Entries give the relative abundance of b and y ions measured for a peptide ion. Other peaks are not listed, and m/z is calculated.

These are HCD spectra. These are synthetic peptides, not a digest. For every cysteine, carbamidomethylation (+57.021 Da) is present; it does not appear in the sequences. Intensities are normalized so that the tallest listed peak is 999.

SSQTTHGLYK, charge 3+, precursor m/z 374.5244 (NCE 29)
147.113(999) = y1;
175.071(400) = b2;
309.174(279) = y5++;
310.176(538) = y2;
359.698(166) = y6++;
410.222(278) = y7++;
423.260(63) = y3;
480.282(562) = y4;
617.341(405) = y5;
718.388(287) = y6;
819.436(458) = y7

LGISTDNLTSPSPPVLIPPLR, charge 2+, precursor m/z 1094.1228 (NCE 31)
171.113(12) = b2;
175.119(40) = y1;
284.197(21) = b3;
288.203(9) = y2;
371.229(13) = b4;
385.256(33) = y3;
472.277(6) = b5;
482.309(999) = y4;
587.304(29) = b6;
595.393(67) = y5;
701.346(43) = b7;
708.477(41) = y6;
814.430(58) = b8;
904.598(21) = y8;
915.478(19) = b9;
1001.651(155) = y9;
1088.683(39) = y10;
1185.735(420) = y11;
1272.767(229) = y12;
1373.815(250) = y13;
1486.899(45) = y14;
1600.942(26) = y15;
1705.937(17) = b17;
1715.969(21) = y16;
1817.017(9) = y17

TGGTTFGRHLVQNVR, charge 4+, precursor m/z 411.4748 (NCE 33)
159.076(198) = b2;
175.119(236) = y1;
216.098(98) = b3;
274.187(75) = y2;
308.182(5) = y5++;
317.146(8) = b4;
388.230(209) = y3;
389.696(15) = b8++;
409.235(21) = y10+++;
433.254(50) = y7++;
442.918(61) = y11+++;
458.225(40) = b9++;
476.600(24) = y12+++;
490.260(17) = b14+++;
495.608(16) = y13+++;
511.304(31) = y8++;
514.615(18) = y14+++;
514.767(6) = b10++;
516.289(689) = y4;
539.815(570) = y9++;
613.349(999) = y10++;
615.357(461) = y5;
663.873(779) = y11++;
714.397(109) = y12++;
728.441(135) = y6;
778.384(43) = b8;
865.500(127) = y7;
915.443(39) = b9

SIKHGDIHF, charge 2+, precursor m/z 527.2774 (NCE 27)
166.086(174) = y1;
201.123(72) = b2;
303.145(217) = y2;
329.218(52) = b3;
363.172(141) = y6++;
416.229(330) = y3;
427.219(515) = y7++;
444.738(999) = b8++;
588.278(269) = y5;
638.326(379) = b6;
725.337(731) = y6;
751.410(91) = b7;
853.432(234) = y7

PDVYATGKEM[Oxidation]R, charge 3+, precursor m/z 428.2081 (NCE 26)
175.119(135) = y1;
213.087(364) = b2;
290.150(38) = y4++;
312.155(140) = b3;
318.660(75) = y5++;
322.154(78) = y2;
369.184(145) = y6++;
404.703(145) = y7++;
451.197(163) = y3;
481.235(58) = b9++;
486.234(506) = y8++;
535.769(511) = y9++;
579.292(56) = y4;
593.282(999) = y10++;
636.313(154) = y5;
737.361(123) = y6;
808.398(124) = y7

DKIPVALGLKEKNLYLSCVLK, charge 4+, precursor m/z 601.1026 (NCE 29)
147.113(60) = y1;
244.129(293) = b2;
260.197(93) = y2;
312.689(6) = b6++;
357.213(304) = b3;
359.265(9) = y3;
360.210(17) = y6++;
369.231(7) = b7++;
397.742(7) = b8++;
441.741(12) = y7++;
454.266(25) = b4;
469.617(7) = b13+++;
507.312(20) = b14+++;
519.296(28) = y4;
536.644(11) = y13+++;
553.334(43) = b5;
555.305(5) = y9++;
555.652(27) = y14+++;
561.666(25) = b15+++;
582.853(34) = b11++;
593.346(25) = y15+++;
599.361(9) = b16+++;
606.328(182) = y5;
617.025(47) = y16+++;
619.352(18) = y10++;
624.372(118) = b6;
646.900(22) = b12++;
650.048(26) = y17+++;
682.399(999) = y18+++;
683.874(16) = y11++;
703.922(13) = b13++;
714.738(19) = b19+++;
719.412(240) = y6;
720.094(252) = y19+++;
737.456(17) = b7;
747.921(46) = y12++;
760.464(14) = b14++;
794.477(23) = b8;
804.463(24) = y13++;
832.974(141) = y14++;
882.475(113) = y7;
889.516(74) = y15++;
925.034(156) = y16++;
974.569(40) = y17++;
995.559(27) = y8;
1023.095(19) = y18++;
1109.602(13) = y9

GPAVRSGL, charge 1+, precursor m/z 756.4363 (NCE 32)
155.081(331) = b2;
226.119(999) = b3;
325.187(590) = b4;
481.288(898) = b5;
568.320(264) = b6;
625.342(243) = b7

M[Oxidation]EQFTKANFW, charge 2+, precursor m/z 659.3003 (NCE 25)
205.097(999) = y1;
277.085(659) = b2;
352.166(825) = y2;
405.144(698) = b3;
466.208(72) = y3;
483.721(261) = b8++;
521.261(57) = y8++;
537.246(61) = y4;
552.212(304) = b4;
557.255(508) = b9++;
653.260(219) = b5;
665.341(316) = y5;
766.388(603) = y6;
781.355(114) = b6;
852.392(203) = b7;
913.457(838) = y7;
966.435(799) = b8;
1041.515(557) = y8;
1113.503(635) = b9;
1170.558(105) = y9